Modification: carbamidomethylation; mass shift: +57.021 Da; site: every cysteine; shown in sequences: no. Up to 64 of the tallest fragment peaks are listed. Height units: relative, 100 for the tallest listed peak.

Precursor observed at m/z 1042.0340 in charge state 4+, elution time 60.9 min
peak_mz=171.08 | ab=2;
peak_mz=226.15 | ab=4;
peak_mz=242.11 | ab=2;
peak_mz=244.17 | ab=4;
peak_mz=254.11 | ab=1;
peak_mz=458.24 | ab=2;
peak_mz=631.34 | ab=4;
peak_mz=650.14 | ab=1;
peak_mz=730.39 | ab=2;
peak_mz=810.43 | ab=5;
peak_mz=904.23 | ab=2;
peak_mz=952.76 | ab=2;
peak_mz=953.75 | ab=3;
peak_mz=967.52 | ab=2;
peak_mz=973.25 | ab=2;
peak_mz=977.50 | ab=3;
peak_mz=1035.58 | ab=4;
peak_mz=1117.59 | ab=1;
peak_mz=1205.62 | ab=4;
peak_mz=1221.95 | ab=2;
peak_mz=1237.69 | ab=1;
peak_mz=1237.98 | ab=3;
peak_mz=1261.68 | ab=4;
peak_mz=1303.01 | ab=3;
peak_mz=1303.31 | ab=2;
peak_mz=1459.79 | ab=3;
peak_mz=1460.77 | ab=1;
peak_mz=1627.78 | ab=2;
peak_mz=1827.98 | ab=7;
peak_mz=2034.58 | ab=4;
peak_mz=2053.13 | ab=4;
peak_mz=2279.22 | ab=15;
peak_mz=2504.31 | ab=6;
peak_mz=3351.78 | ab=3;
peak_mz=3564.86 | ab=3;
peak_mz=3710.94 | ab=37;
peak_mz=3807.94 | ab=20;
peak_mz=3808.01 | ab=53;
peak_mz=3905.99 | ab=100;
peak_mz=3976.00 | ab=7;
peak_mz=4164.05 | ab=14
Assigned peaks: y2 = 244.17, y8 = 810.43, y10 = 1035.58, y12 = 1261.68, y12++ = 631.34, y14 = 1459.79, y14++ = 730.39, y18 = 1827.98, y20 = 2053.13, y22 = 2279.22, y32+++ = 1117.59, y34+++ = 1205.62, y37 = 3905.99, y2-H2O = 226.15, y36-H3PO4 = 3710.94, y37-H3PO4 = 3808.01, b2-H2O = 171.08, b3-H2O = 242.11
Peptide: STAPPPPS[Phospho]PEPKPPVTPEPEPKPAVTPTPEPKPAATPEPK (35%); STAPPPPSPEPKPPVT[Phospho]PEPEPKPAVTPTPEPKPAATPEPK (25%); S[Phospho]TAPPPPSPEPKPPVTPEPEPKPAVTPTPEPKPAATPEPK (20%); ST[Phospho]APPPPSPEPKPPVTPEPEPKPAVTPTPEPKPAATPEPK (10%)
Same sequence; the site is what is uncertain.
Observed mass: 4164.107 Da

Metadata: The sample was taken from Carassius carassius. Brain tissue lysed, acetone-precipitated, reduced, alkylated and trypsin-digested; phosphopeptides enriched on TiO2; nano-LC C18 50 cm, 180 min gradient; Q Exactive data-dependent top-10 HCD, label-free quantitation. Recorded for this sample: material: brain; extract: phosphopeptides (TiO2 enrichment). The proteins had been digested by trypsin. Acquired on Q Exactive.